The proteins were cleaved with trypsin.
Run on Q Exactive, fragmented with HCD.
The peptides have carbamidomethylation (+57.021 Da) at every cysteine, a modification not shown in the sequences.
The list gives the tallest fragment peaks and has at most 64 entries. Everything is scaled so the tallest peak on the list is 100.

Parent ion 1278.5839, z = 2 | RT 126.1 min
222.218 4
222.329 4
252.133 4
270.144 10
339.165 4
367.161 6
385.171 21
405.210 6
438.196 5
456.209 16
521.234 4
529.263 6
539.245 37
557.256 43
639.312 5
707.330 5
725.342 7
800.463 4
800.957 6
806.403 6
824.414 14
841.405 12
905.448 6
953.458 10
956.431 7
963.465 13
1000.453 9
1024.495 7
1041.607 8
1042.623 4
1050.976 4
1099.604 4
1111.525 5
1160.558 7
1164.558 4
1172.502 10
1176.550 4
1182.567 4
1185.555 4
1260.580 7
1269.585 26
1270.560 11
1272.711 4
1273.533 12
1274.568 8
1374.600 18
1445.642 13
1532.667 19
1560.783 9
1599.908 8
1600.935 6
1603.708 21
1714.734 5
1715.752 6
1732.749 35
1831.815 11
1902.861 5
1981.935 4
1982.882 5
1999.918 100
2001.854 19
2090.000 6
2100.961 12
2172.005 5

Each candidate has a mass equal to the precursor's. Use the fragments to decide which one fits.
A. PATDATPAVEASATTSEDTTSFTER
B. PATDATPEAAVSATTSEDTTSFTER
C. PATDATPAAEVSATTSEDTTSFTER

A.

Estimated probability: 99%
Ion assignments: 405.210 (y3), 639.312 (y5), 841.405 (y7), 956.431 (y8), 1172.502 (y10), 1374.600 (y12), 1445.642 (y13), 1532.667 (y14), 1603.708 (y15), 1732.749 (y16), 1831.815 (y17), 1902.861 (y18), 1999.918 (y19), 1000.453 (y19^2+), 2100.961 (y20), 1050.976 (y20^2+), 2172.005 (y21), 270.144 (b3), 385.171 (b4), 456.209 (b5), 557.256 (b6), 725.342 (b8), 824.414 (b9), 953.458 (b10), 1024.495 (b11), 1111.525 (b12), 1182.567 (b13), 1715.752 (b18), 1714.734 (y16-18), 1982.882 (y19-17), 252.133 (b3-18), 367.161 (b4-18), 438.196 (b5-18), 539.245 (b6-18), 707.330 (b8-18), 806.403 (b9-18), 1164.558 (b13-18), 529.263 (a6), 1269.585 (p-18^2+)